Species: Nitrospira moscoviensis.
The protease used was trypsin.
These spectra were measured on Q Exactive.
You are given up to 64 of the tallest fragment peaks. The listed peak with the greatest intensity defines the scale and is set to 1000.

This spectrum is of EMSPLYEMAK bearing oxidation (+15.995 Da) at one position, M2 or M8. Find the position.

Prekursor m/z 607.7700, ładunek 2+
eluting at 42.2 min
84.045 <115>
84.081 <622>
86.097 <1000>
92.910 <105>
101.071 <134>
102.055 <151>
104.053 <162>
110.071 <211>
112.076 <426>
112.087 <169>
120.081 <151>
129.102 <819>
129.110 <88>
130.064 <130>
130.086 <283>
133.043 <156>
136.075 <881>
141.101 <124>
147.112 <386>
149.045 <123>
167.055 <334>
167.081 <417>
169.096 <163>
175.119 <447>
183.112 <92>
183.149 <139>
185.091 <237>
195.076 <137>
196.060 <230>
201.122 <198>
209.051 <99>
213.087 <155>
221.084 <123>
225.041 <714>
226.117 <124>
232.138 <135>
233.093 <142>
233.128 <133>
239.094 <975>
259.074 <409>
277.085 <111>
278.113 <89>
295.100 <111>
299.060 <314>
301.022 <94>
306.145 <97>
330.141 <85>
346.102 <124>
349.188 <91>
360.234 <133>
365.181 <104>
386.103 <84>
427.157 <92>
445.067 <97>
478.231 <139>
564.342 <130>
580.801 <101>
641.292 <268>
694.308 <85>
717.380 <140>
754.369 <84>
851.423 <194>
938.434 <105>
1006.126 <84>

Modification at M2 explains y4+ at 478.231, y5+ at 641.292 and y7+ at 851.423; modification at M8 does not. Result: site M2, EM[+15.9949]SPLYEMAK.

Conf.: 99%
Labelled peaks:
147.112 y1+
349.188 y3+
478.231 y4+
641.292 y5+
754.369 y6+
851.423 y7+
277.085 b2+
129.102 y1-H2O+
130.086 y1-NH3+
201.122 y2-NH3+
213.087 b2-CH4SO+
259.074 b2-H2O+
346.102 b3-H2O+
102.055 a1+
84.045 Imm-E-H2O
84.081 Imm-K-NH3
86.097 Imm-L/I
104.053 Imm-M
136.075 Imm-Y